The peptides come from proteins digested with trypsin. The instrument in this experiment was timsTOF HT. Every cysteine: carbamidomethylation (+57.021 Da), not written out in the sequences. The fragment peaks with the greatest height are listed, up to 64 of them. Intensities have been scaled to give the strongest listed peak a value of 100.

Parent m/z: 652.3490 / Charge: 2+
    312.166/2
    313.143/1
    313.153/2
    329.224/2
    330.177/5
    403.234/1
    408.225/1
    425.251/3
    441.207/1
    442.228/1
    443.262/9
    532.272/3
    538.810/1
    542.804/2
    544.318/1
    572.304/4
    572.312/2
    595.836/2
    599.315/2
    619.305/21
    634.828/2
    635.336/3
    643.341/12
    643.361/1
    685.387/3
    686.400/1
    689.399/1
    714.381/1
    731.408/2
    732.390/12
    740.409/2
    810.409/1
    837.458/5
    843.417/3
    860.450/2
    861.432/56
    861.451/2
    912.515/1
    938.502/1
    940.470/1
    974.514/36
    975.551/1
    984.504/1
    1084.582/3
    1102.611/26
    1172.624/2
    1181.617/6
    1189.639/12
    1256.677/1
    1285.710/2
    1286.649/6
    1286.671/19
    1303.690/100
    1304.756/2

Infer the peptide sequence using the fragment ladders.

Precursor record: m/z 652.3490 | charge 2+ | neutral mass 1302.683 Da.

y ladder, starting at 19.018 for water plus a proton, read from the C-terminus:
y ion 403.234: +384.216 = a gap, left open
y ion 532.272: +129.038 = E
y ion 619.305: +87.033 = S
y ion 732.390: +113.085 = L/I
y ion 861.432: +129.042 = E
y ion 974.514: +113.082 = L/I
y ion 1102.611: +128.097 = K
y ion 1189.639: +87.028 = S
From the final y ion to the whole peptide (MH+): 114.05 = N

With a proton (1.007) as the starting point, the b ladder from the N-terminus reads:
b ion 330.177: +329.170 = a gap, left open
b ion 443.262: +113.085 = L/I
b ion 572.304: +129.042 = E
b ion 685.387: +113.083 = L/I

Together the steps give NSKLELSE<384.216>, with each open stretch written as its mass. Each L may be isoleucine.

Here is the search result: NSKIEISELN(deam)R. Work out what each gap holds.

The gap of 384.216 is LN(deam)R, calculated 384.212.
Calculated mass 1302.678 Da; observed 1302.683 Da.

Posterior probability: 0.95
Annotation: 1303.690 precursor+, 861.432 y7+, 974.514 y8+, 1102.611 y9+, 619.305 y5+, 732.390 y6+, 1189.639 y10+, 643.341 precursor-H2O++, 443.262 b4+, 330.177 b3+, 572.304 b5+, 843.417 y7-H2O+, 425.251 b4-H2O+, 685.387 b6+, 532.272 y4+, 312.166 b3-H2O+, 313.153 b3-NH3+, 542.804 y9-H2O++, 1172.624 y10-NH3+, 442.228 b8-H2O++, 403.234 y3+, 714.381 y6-H2O+